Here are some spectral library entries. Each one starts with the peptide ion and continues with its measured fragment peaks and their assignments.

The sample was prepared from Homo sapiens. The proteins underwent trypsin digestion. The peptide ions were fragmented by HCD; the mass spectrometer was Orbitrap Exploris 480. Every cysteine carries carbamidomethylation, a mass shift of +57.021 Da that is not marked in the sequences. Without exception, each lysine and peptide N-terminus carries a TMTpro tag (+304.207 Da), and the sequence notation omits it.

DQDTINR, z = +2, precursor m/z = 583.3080
110.071/13
112.087/13 imm(R-NH3)
112.389/5
115.086/4
116.070/6
138.055/5
158.092/13 y1-NH3
170.085/7
171.076/4
173.149/4
175.119/68 y1
175.156/4
221.156/7
230.170/34
233.180/8
248.194/5
255.108/6
263.139/15
272.135/16 y2-NH3
289.161/6 y2
305.214/49 tag ion
321.209/75
322.240/5
323.224/24
362.235/7
385.218/5 y3-NH3
388.251/69
388.287/9
389.248/22
392.264/6
393.262/13
402.245/5 y3
420.240/19 b1
451.320/8
459.267/5
503.292/73 y4
509.270/6
548.300/8 b2
574.797/7 parent-NH3++
618.322/6 y5
663.325/40 b3
720.342/4
728.364/4 y6-H2O
729.351/6 y6-NH3
746.377/67 y6
764.374/25 b4
849.461/4 a5
859.448/4 b5-H2O
877.458/8 b5
936.443/12
987.451/9
990.462/6
991.464/9
992.461/12
993.468/20
1004.474/49
1008.485/53
1010.491/64
1011.491/100
1011.575/4
1033.469/6
1037.481/5
1038.484/7
1040.493/4
Certainty: confident, 99%

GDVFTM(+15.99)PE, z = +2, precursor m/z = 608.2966
110.071/12
112.076/3
115.087/3
120.081/42 imm(F)
136.076/29
143.081/4
148.061/4 y1
158.092/3
167.081/5
171.076/12
175.119/13
199.108/2
205.097/3
215.139/2
227.103/2 y2-H2O
230.170/11
231.112/9
232.177/3
233.180/6
245.113/100 y2
284.160/3
305.214/25 tag ion
323.225/15
328.151/3 y3-CH4SO
362.236/4 b1
388.288/3
392.149/3 y3
403.721/4
418.299/4
434.294/2
451.319/19
477.262/36 b2
491.278/9
536.336/4
548.335/9 a3
562.353/3
576.297/3 parent-CH4SO++
576.330/48 b3
580.362/6
626.345/3
654.341/5
695.399/13
723.362/12
723.401/25 b4
733.362/10
780.420/8
795.416/5
796.453/3 a5
806.435/32 b5-H2O
808.477/2
824.446/19 b5
835.426/2
861.421/7
886.420/4
889.477/3
907.482/6 b6-CH4SO
932.457/6
953.477/3 b6-H2O
971.486/3 b6
1053.518/2
1054.518/4
1057.530/3
1058.531/3
1059.532/6
Certainty: confident, 99%